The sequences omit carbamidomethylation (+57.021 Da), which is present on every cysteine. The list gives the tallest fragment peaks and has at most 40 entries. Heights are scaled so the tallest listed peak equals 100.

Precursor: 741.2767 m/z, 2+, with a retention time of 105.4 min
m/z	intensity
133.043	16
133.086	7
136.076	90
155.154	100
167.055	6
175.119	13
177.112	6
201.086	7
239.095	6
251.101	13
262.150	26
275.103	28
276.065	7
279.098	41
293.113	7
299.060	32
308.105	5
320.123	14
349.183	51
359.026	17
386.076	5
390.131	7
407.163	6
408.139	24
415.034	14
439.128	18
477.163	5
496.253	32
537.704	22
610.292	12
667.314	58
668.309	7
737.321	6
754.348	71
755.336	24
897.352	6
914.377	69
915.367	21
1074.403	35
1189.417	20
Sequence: (carb)-SYNCCSGNFSSR [firm, 99%]
Mods: carbamylation on the N-terminus
Theoretical neutral mass: 1480.5460 Da
Measured neutral mass: 1480.539 Da
Fragment annotation:
133.043 imm. C(cam)
136.076 imm. Y
175.119 y1
262.150 y2
349.183 y3
496.253 y4
537.704 y9++
610.292 y5
667.314 y6
737.321 y7-NH3
754.348 y7
897.352 y8-NH3
914.377 y8
1074.403 y9

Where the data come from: The specimen is from Homo sapiens. Conditions of this sample: material: colorectal tissue, microdissected cells (FFPE); clinical group: normal mucosa. Proteins were subjected to digestion with trypsin. The spectra were recorded with HCD fragmentation.